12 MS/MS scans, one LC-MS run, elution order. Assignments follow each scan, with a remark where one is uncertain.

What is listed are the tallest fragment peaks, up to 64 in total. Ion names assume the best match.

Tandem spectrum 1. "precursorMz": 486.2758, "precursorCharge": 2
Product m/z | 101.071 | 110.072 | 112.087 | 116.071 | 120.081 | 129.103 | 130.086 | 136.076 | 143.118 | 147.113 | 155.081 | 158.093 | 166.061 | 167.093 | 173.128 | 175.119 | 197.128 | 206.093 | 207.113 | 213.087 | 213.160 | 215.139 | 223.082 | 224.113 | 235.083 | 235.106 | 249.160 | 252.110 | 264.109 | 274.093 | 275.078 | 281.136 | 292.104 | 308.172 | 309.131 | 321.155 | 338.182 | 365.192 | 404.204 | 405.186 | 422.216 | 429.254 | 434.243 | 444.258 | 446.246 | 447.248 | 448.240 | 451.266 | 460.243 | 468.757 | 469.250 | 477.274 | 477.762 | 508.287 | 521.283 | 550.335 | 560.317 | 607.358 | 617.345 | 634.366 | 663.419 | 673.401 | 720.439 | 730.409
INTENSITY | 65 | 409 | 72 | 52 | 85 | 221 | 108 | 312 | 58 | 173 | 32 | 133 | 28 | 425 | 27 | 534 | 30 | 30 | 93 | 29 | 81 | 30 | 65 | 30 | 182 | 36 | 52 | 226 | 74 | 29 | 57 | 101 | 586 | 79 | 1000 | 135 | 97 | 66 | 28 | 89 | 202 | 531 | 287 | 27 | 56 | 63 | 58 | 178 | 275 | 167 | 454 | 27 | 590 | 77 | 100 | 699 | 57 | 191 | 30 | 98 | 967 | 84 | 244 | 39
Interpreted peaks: 175.119 is y1, 338.182 is y2, 451.266 is y3, 550.335 is y4, 663.419 is y5, 429.254 is y6^2, 309.131 is b2, 422.216 is b3, 521.283 is b4, 634.366 is b5, 158.093 is y1-NH3, 321.155 is y2-NH3, 434.243 is y3-NH3, 292.104 is b2-NH3, 404.204 is b3-H2O, 405.186 is b3-NH3, 617.345 is b5-NH3, 281.136 is a2, 477.274 is prec-H2O^2, 477.762 is prec-NH3^2, 213.160 is LV internal, 308.172 is H(+57.02)L internal, 110.072 is H immonium, 112.087 is R-NH3 immonium, 136.076 is Y immonium
Suggested sequence: NH(+57.02)LVLYR
Match probability: 0.75

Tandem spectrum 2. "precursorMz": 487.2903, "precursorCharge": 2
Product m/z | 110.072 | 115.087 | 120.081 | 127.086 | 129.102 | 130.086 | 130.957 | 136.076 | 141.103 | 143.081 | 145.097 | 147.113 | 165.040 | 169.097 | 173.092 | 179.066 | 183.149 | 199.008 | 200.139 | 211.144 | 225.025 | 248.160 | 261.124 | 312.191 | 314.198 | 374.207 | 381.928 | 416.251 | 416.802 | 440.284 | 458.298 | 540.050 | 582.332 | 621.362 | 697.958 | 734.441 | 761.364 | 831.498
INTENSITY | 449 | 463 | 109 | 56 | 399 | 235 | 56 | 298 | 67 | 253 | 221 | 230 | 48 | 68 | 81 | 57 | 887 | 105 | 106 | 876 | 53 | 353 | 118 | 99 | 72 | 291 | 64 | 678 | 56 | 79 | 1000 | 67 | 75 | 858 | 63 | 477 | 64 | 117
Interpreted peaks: 147.113 is y1, 248.160 is y2, 458.298 is y4, 621.362 is y5, 734.441 is y6, 831.498 is y7, 416.251 is y7^2, 143.081 is b2, 129.102 is y1-H2O, 130.086 is y1-NH3, 440.284 is y4-H2O, 115.087 is a2, 141.103 is AP-CO internal, 169.097 is AP internal, 183.149 is PL-CO internal, 211.144 is PL internal, 261.124 is YP internal, 312.191 is PLT internal, 374.207 is PLY internal, 136.076 is Y immonium
Suggested sequence: AAPLYPLTK
Match probability: 0.99
Explained intensity: 81%
Bond coverage: 6 of 8
Specificity: one end was not made by the enzyme
Residues whose order the peaks leave open: P6-L7

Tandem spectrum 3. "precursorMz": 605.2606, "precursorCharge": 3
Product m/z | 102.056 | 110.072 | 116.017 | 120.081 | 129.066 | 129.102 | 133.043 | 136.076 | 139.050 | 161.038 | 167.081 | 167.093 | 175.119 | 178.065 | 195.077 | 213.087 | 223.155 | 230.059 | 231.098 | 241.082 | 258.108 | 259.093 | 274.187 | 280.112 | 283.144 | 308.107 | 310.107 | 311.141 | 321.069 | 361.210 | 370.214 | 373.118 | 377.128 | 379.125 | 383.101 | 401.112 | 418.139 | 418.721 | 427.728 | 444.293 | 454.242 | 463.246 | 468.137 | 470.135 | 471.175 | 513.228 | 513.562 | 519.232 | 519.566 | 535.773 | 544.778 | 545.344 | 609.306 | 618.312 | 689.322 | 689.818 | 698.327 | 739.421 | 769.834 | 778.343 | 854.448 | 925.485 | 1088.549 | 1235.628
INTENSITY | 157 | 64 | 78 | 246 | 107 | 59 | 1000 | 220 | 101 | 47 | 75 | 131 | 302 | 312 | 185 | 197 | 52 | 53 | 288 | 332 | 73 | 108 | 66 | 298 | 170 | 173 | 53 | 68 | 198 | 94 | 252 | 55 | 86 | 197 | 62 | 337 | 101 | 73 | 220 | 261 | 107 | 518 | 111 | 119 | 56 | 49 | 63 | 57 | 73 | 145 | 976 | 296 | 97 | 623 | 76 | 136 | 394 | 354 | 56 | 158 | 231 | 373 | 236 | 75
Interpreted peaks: 175.119 is y1, 274.187 is y2, 444.293 is y4, 545.344 is y5, 739.421 is y6, 370.214 is y6^2, 854.448 is y7, 427.728 is y7^2, 925.485 is y8, 463.246 is y8^2, 1088.549 is y9, 544.778 is y9^2, 1235.628 is y10, 618.312 is y10^2, 698.327 is y11^2, 778.343 is y12^2, 519.232 is y12^3, 259.093 is b2, 361.210 is y6-H2O^2, 418.721 is y7-H2O^2, 454.242 is y8-H2O^2, 535.773 is y9-H2O^2, 609.306 is y10-H2O^2, 689.322 is y11-H2O^2, 689.818 is y11-NH3^2, 769.834 is y12-NH3^2, 241.082 is b2-H2O, 401.112 is b3-H2O, 102.056 is a1, 231.098 is a2, 280.112 is C(+57.02)F-CO internal, 283.144 is FY-CO internal, 308.107 is C(+57.02)F internal, 311.141 is FY internal, 321.069 is C(+57.02)C(+57.02) internal, 468.137 is C(+57.02)C(+57.02)F internal, 110.072 is H immonium, 120.081 is F immonium, 133.043 is C(cam) immonium, 136.076 is Y immonium, 519.566 is y12^3 isotope
Suggested sequence: EEC(+57.02)C(+57.02)FYADH(+57.02)TGLVR
Match probability: 0.45
Lower-ranked matches: EEC(+57.02)C(+57.02)FYADH(+57.02)TGIVR 0.45
Leucine and isoleucine cannot be told apart here.

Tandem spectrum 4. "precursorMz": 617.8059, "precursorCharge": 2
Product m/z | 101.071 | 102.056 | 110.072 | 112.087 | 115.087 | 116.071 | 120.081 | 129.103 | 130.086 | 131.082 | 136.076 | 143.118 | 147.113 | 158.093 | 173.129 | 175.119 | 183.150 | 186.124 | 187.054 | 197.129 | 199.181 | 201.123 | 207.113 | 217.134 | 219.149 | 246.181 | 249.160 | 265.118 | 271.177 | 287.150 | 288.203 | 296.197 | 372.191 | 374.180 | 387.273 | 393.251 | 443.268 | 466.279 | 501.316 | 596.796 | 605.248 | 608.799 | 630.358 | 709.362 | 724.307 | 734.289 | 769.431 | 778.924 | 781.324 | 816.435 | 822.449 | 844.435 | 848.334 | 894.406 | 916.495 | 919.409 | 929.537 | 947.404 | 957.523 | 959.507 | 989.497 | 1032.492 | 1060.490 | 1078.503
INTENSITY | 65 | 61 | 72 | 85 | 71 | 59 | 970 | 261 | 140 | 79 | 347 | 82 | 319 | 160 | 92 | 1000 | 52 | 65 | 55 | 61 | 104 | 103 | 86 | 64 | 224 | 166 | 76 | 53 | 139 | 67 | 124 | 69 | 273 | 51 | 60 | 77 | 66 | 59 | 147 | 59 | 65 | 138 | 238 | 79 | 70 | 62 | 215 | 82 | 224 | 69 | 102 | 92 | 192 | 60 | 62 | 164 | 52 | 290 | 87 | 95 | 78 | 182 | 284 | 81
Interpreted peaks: 175.119 is y1, 288.203 is y2, 387.273 is y3, 501.316 is y4, 630.358 is y5, 605.248 is b5, 734.289 is b6, 848.334 is b7, 947.404 is b8, 1060.490 is b9, 158.093 is y1-NH3, 271.177 is y2-NH3, 769.431 is y6-NH3, 916.495 is y7-NH3, 187.054 is a2, 919.409 is a8, 1032.492 is a9, 608.799 is prec-H2O^2, 102.056 is E immonium, 112.087 is R-NH3 immonium, 120.081 is F immonium
Suggested sequence: C(+39.99)ASFRENVLR
Match probability: 0.70

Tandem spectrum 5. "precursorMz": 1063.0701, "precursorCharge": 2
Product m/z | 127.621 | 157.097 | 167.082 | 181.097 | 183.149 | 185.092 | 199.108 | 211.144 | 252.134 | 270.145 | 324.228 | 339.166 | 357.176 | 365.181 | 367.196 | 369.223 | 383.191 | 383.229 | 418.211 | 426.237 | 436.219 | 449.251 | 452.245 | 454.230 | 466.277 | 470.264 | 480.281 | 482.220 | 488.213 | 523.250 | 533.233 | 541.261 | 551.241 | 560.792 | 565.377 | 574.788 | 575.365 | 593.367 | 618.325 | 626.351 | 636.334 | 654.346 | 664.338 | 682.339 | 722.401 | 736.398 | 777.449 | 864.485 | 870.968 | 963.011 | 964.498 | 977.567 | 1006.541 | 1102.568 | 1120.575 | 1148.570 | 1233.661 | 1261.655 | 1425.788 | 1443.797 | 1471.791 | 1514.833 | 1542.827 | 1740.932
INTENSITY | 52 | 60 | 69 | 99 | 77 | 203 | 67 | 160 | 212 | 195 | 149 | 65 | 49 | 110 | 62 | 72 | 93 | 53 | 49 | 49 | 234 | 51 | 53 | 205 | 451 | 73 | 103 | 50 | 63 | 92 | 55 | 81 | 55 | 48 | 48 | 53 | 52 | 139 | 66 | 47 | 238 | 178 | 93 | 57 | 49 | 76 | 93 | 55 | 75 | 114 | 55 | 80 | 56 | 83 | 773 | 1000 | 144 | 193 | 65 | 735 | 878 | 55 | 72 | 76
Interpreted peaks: 369.223 is y3, 466.277 is y4, 1148.570 is y11, 574.788 is y11^2, 1261.655 is y12, 1471.791 is y14, 736.398 is y14^2, 1542.827 is y15, 1740.932 is y17, 870.968 is y17^2, 963.011 is y19^2, 654.346 is b7, 864.485 is b9, 977.567 is b10, 449.251 is y4-NH3, 367.196 is b4-H2O, 636.334 is b7-H2O, 626.351 is a7, 157.097 is SP-CO internal, 167.082 is SP-H2O internal, 181.097 is PT-H2O internal, 183.149 is PI-CO internal, 185.092 is SP internal, 199.108 is PT internal, 211.144 is PI internal, 252.134 is PTA-H2O internal, 270.145 is PTA internal, 324.228 is PIL internal, 339.166 is PSGP internal, 357.176 is SPTA internal, 383.191 is PSPT internal, 383.229 is TAPI internal, 454.230 is PSPTA internal, 480.281 is PTAPI internal, 593.367 is PTAPIL internal
Suggested sequence: LSPSPTAPILPSGPS(+27.99)TQPPPR
Match probability: 0.55
Lower-ranked matches: LSPSPTAPILPSGPST(+27.99)QPPPR 0.25; LSPSPTAPILPS(+27.99)GPSTQPPPR 0.10
The doubt is over which residue is modified.

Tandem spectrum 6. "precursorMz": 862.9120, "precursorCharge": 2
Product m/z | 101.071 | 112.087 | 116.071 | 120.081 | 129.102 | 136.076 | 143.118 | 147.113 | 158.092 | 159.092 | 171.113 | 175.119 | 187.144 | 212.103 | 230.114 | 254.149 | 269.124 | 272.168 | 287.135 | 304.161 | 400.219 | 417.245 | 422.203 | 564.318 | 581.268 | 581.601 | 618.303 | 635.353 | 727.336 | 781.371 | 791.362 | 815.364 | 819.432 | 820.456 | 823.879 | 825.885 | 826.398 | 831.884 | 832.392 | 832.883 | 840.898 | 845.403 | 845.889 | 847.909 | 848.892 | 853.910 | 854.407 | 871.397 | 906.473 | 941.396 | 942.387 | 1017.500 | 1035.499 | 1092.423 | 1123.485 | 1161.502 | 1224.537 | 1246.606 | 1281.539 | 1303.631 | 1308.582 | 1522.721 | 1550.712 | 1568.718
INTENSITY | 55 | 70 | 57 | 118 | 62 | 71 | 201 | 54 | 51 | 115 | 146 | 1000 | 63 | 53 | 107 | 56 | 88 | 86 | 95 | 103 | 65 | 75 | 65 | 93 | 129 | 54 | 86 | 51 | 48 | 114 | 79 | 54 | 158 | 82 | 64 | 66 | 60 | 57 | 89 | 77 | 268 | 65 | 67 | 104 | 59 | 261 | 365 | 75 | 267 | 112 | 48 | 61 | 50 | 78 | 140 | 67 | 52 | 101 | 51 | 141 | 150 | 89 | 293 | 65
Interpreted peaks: none
Suggested sequence: none found

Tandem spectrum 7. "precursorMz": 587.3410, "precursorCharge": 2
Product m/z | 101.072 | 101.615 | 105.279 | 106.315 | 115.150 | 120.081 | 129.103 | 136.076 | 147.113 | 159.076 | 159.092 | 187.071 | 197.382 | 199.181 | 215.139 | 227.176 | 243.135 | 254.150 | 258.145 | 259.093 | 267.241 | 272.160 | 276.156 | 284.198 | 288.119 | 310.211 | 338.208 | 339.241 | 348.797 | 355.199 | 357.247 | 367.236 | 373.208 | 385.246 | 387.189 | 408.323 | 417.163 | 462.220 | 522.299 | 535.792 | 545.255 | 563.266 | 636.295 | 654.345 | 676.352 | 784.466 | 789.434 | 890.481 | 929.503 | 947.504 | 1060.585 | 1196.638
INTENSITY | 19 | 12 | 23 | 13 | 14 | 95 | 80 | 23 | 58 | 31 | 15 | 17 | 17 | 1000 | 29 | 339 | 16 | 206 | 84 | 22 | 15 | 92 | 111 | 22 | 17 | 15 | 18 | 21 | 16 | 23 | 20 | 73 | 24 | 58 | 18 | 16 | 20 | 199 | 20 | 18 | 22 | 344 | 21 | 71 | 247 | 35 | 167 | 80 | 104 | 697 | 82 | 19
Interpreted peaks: 147.113 is y1, 276.156 is y2, 462.220 is y4, 563.266 is y5, 676.352 is y6, 789.434 is y7, 890.481 is y8, 947.504 is y9, 1060.585 is y10, 227.176 is b2, 284.198 is b3, 385.246 is b4, 129.103 is y1-H2O, 258.145 is y2-H2O, 387.189 is y3-H2O, 545.255 is y5-H2O, 929.503 is y9-H2O, 367.236 is b4-H2O, 199.181 is a2, 357.247 is a4, 159.076 is GT internal, 187.071 is GE internal, 215.139 is TL internal, 254.150 is LGT-H2O internal, 259.093 is EE internal, 272.160 is LGT internal, 288.119 is TGE internal, 417.163 is TGEE internal
Suggested sequence: LLGTLLTGEEK
Match probability: 0.99
Explained intensity: 88%
Bond coverage: 9 of 10
Specificity: one end was not made by the enzyme
Residues whose order the peaks leave open: G8-E9

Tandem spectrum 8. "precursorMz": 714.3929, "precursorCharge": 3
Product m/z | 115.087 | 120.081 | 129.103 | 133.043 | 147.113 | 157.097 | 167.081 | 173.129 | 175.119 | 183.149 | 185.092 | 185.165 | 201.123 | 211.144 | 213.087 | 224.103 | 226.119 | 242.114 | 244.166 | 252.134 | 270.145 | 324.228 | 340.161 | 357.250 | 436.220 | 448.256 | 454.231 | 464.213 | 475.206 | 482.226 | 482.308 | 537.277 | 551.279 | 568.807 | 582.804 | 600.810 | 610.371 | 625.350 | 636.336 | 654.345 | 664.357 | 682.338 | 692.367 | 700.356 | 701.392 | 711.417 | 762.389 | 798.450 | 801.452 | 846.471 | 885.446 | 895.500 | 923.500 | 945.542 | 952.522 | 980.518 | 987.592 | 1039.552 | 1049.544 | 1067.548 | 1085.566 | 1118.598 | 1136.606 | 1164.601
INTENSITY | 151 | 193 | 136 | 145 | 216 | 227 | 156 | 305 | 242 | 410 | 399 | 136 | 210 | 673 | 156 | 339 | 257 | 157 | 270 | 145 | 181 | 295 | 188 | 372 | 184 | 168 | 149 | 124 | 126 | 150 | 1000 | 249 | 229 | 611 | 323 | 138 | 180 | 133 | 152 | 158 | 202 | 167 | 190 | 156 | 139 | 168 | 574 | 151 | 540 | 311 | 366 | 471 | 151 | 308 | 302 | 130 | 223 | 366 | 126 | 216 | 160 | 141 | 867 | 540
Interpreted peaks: 175.119 is y1, 482.308 is y4, 610.371 is y5, 711.417 is y6, 798.450 is y7, 895.500 is y8, 448.256 is y8^2, 952.522 is y9, 1067.548 is y10, 1164.601 is y11, 582.804 is y11^2, 201.123 is b2, 654.345 is b7, 1049.544 is y10-H2O, 636.336 is b7-H2O, 846.471 is b9-H2O, 173.129 is a2, 224.103 is GPS-H2O internal, 242.114 is GPS internal, 252.134 is PTA-H2O internal, 270.145 is PTA internal, 324.228 is PIL internal, 454.231 is PSPTA internal, 551.279 is PSPTAP internal
Suggested sequence: LSPSPTAPILPS(+27.99)GPSTQPPLR
Match probability: 0.25
Lower-ranked matches: LSPS(+27.99)PTAPILPSGPSTQPPLR 0.20; LSPSPT(+27.99)APILPSGPSTQPPLR 0.10
The doubt is over which residue is modified.

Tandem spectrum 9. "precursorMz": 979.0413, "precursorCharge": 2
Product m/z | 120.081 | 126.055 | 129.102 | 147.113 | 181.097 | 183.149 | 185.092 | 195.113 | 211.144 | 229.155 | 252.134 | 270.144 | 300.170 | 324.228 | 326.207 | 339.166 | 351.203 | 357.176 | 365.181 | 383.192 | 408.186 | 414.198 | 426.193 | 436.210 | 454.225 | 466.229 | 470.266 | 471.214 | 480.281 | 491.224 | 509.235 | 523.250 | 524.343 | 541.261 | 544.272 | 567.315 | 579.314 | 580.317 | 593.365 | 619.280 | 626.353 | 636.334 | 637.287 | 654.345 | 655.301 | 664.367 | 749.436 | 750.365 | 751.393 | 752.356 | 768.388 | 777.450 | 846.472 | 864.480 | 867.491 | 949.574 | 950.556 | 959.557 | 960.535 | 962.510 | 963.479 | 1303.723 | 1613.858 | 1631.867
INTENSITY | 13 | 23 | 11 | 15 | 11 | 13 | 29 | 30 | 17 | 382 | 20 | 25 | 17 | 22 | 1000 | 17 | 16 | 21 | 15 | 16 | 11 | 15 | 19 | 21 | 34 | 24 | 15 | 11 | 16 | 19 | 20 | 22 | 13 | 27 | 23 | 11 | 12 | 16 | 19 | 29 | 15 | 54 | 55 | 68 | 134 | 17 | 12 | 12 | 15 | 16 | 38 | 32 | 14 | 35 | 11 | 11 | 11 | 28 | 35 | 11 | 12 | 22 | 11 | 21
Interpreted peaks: 229.155 is y2, 326.207 is y3, 1303.723 is y13, 654.345 is b7, 751.393 is b8, 864.480 is b9, 1631.867 is b17, 211.144 is y2-H2O, 963.479 is y10-NH3, 636.334 is b7-H2O, 846.472 is b9-H2O, 959.557 is b10-H2O, 1613.858 is b17-H2O, 626.353 is a7, 185.092 is SP internal, 195.113 is PP internal, 252.134 is PTA-H2O internal, 270.144 is PTA internal, 324.228 is PIL internal, 339.166 is PSGP internal, 357.176 is SPTA internal, 383.192 is PSPT internal, 414.198 is PSTQ internal, 480.281 is PTAPI internal, 593.365 is PTAPIL internal
Suggested sequence: LSPSPTAPILPSGPSTQPPL
Match probability: 0.90
Explained intensity: 69%
Bond coverage: 5 of 19
Specificity: one end was not made by the enzyme
Residues whose order the peaks leave open: L1-A7, L10-Q17, P19-L20

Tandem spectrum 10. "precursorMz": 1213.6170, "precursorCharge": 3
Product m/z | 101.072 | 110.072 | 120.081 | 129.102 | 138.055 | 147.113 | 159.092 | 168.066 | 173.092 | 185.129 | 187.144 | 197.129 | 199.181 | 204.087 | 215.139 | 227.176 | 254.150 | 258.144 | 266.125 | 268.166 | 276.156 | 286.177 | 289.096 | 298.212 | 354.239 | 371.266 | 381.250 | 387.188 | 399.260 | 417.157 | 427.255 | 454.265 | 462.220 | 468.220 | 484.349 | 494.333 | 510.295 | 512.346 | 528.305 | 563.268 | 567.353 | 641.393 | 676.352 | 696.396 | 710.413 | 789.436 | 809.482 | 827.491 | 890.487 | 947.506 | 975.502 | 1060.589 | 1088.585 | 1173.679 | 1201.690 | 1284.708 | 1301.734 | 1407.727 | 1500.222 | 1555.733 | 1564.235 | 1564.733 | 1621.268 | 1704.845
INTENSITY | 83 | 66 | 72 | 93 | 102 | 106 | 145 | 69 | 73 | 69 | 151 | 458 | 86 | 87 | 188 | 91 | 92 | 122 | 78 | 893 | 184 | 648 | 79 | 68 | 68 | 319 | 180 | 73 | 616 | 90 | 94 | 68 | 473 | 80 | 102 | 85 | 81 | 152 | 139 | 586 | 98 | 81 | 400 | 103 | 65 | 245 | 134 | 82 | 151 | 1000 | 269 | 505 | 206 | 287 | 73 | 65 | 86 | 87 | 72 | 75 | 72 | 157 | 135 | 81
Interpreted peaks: 147.113 is y1, 276.156 is y2, 462.220 is y4, 563.268 is y5, 676.352 is y6, 789.436 is y7, 890.487 is y8, 947.506 is y9, 1060.589 is y10, 1173.679 is y11, 1301.734 is y12, 1704.845 is y15, 215.139 is b2, 286.177 is b3, 399.260 is b4, 512.346 is b5, 641.393 is b6, 827.491 is b8, 129.102 is y1-H2O, 258.144 is y2-H2O, 387.188 is y3-H2O, 1284.708 is y12-NH3, 1555.733 is y27-NH3^2, 197.129 is b2-H2O, 268.166 is b3-H2O, 381.250 is b4-H2O, 494.333 is b5-H2O, 710.413 is b7-H2O, 809.482 is b8-H2O, 187.144 is a2, 371.266 is a4, 484.349 is a5, 173.092 is TA internal, 185.129 is AL internal, 199.181 is LI-CO internal, 227.176 is LI internal, 266.125 is HQ internal, 289.096 is C(+57.02)Q internal, 298.212 is ALI internal, 417.157 is C(+57.02)QQ internal, 427.255 is ALIE internal, 101.072 is Q immonium, 110.072 is H immonium, 159.092 is W immonium
Suggested sequence: LTALIESVLT(+27.99)THQPTWDDC(+57.02)QQLLGTLLTGEEK
Match probability: 0.30
Lower-ranked matches: LTALIESVLTTHQPT(+27.99)WDDC(+57.02)QQLLGTLLTGEEK 0.30; LTALIESVLTT(+27.99)HQPTWDDC(+57.02)QQLLGTLLTGEEK 0.30
The doubt is over which residue is modified.

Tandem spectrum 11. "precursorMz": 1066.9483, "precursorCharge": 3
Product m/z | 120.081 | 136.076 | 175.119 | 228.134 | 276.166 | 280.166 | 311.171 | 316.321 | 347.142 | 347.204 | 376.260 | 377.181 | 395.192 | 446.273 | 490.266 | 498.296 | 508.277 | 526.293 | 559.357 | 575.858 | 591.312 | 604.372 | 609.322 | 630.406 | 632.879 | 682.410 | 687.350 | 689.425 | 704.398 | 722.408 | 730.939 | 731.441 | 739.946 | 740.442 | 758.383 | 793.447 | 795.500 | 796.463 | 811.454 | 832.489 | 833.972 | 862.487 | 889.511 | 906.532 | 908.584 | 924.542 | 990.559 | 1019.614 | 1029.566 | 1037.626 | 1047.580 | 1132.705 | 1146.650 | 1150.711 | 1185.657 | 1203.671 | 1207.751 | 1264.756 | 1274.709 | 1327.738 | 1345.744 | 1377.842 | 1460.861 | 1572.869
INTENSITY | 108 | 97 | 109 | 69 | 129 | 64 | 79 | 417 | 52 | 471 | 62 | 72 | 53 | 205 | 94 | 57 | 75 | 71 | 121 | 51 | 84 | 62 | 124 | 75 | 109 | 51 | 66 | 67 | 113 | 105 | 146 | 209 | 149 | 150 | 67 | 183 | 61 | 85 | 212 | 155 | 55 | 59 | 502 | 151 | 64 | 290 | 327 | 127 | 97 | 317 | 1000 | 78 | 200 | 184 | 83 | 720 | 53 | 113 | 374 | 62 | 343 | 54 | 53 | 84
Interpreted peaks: 175.119 is y1, 276.166 is y2, 347.204 is y3, 446.273 is y4, 559.357 is y5, 731.441 is y7, 832.489 is y8, 889.511 is y9, 990.559 is y10, 1047.580 is y11, 1146.650 is y12, 1203.671 is y13, 1274.709 is y14, 1345.744 is y15, 1572.869 is y18, 526.293 is b5, 811.454 is b8, 924.542 is b9, 1037.626 is b10, 1150.711 is b11, 1264.756 is b13, 1377.842 is b14, 1029.566 is y11-H2O, 1185.657 is y13-H2O, 1327.738 is y15-H2O, 395.192 is b4-H2O, 508.277 is b5-H2O, 609.322 is b6-H2O, 722.408 is b7-H2O, 793.447 is b8-H2O, 906.532 is b9-H2O, 1019.614 is b10-H2O, 1132.705 is b11-H2O, 1460.861 is b15-H2O, 498.296 is a5, 228.134 is LGG internal
Suggested sequence: EPVSLTLALLLGGLTM(+15.99)GGIAAGVGTGTTALVATR isolated at M+1
Match probability: 0.90
Explained intensity: 74%
Bond coverage: 22 of 33
Residues whose order the peaks leave open: E1-L5, T6-A8, T15-M16, G17-I19, T28-A29

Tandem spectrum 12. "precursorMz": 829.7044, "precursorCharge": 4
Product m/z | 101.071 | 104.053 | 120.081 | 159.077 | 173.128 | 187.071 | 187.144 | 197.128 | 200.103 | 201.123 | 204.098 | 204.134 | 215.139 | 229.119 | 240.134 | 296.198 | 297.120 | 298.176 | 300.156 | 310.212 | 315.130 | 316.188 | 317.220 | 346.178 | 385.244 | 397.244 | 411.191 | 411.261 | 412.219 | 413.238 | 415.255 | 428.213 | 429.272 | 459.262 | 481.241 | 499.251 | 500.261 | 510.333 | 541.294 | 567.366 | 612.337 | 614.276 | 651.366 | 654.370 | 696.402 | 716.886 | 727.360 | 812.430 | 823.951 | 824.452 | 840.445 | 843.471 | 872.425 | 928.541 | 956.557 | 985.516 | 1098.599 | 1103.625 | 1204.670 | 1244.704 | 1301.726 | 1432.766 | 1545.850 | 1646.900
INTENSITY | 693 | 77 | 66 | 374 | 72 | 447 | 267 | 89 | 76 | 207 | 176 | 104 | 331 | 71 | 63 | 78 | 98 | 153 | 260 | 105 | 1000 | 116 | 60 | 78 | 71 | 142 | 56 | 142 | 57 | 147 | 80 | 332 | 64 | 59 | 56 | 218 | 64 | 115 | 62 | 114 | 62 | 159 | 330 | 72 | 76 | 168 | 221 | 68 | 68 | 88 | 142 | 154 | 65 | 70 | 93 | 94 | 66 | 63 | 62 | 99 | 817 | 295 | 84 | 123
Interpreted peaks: none
Suggested sequence: no reliable match

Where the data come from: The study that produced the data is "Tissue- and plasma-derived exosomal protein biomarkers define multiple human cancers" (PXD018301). Organisms in this study: Homo sapiens and Mus musculus. The study profiles the proteome of exosomes and exomeres from cancer cell lines, tissue explants, plasma and other bodily fluids to find pan-exosome markers and cancer-specific exosomal protein biomarkers. Sample conditions: strain: AsPC-1 (pancreatic cancer cell line); material: exosomes from cell culture supernatant; extract: sequential ultracentrifugation, tryptic digest. The proteins underwent trypsin digestion. Frag. method: HCD.